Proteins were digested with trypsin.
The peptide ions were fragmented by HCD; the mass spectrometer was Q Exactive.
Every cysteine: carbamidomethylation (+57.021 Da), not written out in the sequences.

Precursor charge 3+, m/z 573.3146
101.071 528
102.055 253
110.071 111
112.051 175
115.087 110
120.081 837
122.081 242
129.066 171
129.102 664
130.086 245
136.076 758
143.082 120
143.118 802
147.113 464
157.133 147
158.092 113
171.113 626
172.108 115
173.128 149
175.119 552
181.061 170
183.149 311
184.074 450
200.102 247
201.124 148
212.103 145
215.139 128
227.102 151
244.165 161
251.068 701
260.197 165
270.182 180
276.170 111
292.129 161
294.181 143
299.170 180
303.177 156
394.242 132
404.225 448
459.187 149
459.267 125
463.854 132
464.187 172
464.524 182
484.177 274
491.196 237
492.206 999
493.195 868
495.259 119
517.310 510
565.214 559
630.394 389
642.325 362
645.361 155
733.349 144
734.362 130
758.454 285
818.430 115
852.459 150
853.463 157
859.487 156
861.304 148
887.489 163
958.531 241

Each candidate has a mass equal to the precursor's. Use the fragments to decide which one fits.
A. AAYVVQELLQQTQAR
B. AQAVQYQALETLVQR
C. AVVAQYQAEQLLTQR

AVVAQYQAEQLLTQR, labeled C.

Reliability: 99%
Ions assigned: 101.071 (immonium Q), 102.055 (immonium E), 136.076 (immonium Y), 143.118 (a2), 158.092 (y1-NH3), 171.113 (b2), 175.119 (y1), 270.182 (b3), 299.170 (internal VAQ), 303.177 (y2), 404.225 (y3), 492.206 (internal YQAE), 517.310 (y4), 630.394 (y5), 758.454 (y6), 887.489 (y7), 958.531 (y8)